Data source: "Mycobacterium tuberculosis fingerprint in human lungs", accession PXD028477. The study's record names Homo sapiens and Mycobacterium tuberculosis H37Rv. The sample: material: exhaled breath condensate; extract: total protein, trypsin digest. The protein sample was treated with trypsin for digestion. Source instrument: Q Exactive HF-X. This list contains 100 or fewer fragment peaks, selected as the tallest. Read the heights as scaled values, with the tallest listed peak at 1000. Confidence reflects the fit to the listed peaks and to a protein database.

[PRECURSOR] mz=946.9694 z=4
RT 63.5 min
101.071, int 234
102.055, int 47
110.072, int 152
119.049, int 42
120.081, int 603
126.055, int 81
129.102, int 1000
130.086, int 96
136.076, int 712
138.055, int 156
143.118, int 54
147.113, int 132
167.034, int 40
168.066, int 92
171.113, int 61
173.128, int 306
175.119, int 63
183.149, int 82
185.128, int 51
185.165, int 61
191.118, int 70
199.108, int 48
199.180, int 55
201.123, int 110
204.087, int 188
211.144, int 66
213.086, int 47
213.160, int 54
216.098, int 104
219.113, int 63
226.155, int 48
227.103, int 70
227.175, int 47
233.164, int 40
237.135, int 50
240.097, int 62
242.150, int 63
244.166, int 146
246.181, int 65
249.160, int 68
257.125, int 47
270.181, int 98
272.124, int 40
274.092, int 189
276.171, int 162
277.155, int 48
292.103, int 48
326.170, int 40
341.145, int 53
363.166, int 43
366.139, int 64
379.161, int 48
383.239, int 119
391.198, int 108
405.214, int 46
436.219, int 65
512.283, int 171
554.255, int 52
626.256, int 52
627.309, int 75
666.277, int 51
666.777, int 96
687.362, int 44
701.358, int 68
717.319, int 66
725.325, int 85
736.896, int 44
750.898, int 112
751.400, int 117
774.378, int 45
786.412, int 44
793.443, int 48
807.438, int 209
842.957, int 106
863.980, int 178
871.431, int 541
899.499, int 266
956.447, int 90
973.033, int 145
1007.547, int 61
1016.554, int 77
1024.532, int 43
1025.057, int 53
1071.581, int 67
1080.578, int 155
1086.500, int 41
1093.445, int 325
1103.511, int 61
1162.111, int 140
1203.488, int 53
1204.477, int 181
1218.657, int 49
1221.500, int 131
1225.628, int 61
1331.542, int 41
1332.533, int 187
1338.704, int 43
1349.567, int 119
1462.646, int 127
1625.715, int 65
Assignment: FKDLGEEHFKGLVLIAFSQYLQQC[Cysteinyl]PFDEHVK (confidence 0.90)
Elemental formula: C174H258N42O49S2; Precursor mass error: +1.5 ppm; Intensity explained: 76%; Protein: Albumin (ALB, P02769); Residues: 35-65; Taxon: Bos taurus
Annotation: 101.07 = imm(Q), 102.06 = imm(E), 110.07 = imm(H), 120.08 = imm(F), 129.10 = y1-H2O, 130.09 = y1-NH3, 136.08 = imm(Y), 143.12 = internal LG-CO, 147.11 = y1, 171.11 = internal LG, 185.13 = internal IA, 185.17 = internal LV-CO, 191.12 = internal AF-CO, 199.18 = internal LI-CO, 213.16 = internal LV, 216.10 = internal SQ, 219.11 = internal AF, 227.18 = internal LI, 237.14 = internal HV, 242.15 = internal LQ, 246.18 = y2, 249.16 = internal YL-CO, 257.13 = internal QQ, 270.18 = internal GLV, 276.17 = b2, 277.16 = internal YL, 363.17 = internal FSQ, 379.16 = internal SQY, 383.24 = y3, 391.20 = b3, 405.21 = internal QYL, 436.22 = y7++, 512.28 = y4, 626.26 = internal PFDEH, 627.31 = y5, 666.28 = y10-H2O++, 666.78 = y10-NH3++, 701.36 = b12++, 725.33 = internal PFDEHV, 750.90 = b13++, 751.40 = b13++ isotope, 774.38 = y6, 807.44 = b14++, 863.98 = b15++, 871.43 = y7, 899.50 = b16++, 956.45 = b8, 973.03 = b17++, 1007.55 = b18-H2O++, 1016.55 = b18++, 1071.58 = b19-H2O++, 1080.58 = b19++, 1086.50 = y17++, 1093.45 = y8, 1103.51 = b9, 1162.11 = b20++, 1203.49 = y9-H2O, 1204.48 = y9-NH3, 1218.66 = b21++, 1221.50 = y9, 1331.54 = y10-H2O, 1332.53 = y10-NH3, 1349.57 = y10, 1462.65 = y11, 1625.72 = y12